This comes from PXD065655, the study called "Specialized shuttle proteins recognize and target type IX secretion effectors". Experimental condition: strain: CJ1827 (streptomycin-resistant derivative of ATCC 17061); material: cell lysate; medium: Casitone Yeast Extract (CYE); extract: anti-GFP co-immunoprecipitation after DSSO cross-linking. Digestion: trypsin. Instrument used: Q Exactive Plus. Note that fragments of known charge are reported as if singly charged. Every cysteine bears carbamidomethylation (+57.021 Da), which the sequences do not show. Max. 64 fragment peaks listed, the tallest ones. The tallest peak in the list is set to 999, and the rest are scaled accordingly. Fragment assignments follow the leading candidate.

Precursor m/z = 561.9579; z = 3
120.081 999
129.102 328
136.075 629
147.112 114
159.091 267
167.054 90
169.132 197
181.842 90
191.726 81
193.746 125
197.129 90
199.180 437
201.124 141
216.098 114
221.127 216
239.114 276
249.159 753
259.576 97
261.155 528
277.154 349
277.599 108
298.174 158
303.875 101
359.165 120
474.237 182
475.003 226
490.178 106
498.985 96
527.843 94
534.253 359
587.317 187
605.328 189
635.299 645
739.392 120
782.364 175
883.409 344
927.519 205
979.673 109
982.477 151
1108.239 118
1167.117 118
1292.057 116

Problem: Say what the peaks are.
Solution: 147.11: y(1)+, 261.16: y(2)+, 534.25: y(5)+, 635.30: y(6)+, 782.36: y(7)+, 883.41: y(8)+, 982.48: y(9)+, 277.15: b(2)+, 605.33: b(6)+, 129.10: y(1)-H2O+, 587.32: b(6)-H2O+, 249.16: a(2)+, 169.13: int. PV-CO, 197.13: int. PV, 201.12: int. LS, 298.17: int. LSP, 120.08: immonium F, 136.08: immonium Y

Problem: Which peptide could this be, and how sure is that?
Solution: LYAGLSPVTFTSADNK
Estimated probability: 99%
Other possibilities: none

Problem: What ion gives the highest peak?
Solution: m/z 120.081 is due to immonium F, that is, the immonium ion of phenylalanine.

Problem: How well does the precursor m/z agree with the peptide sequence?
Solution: The theoretical m/z is 561.9578, which gives an error of +0.2 ppm.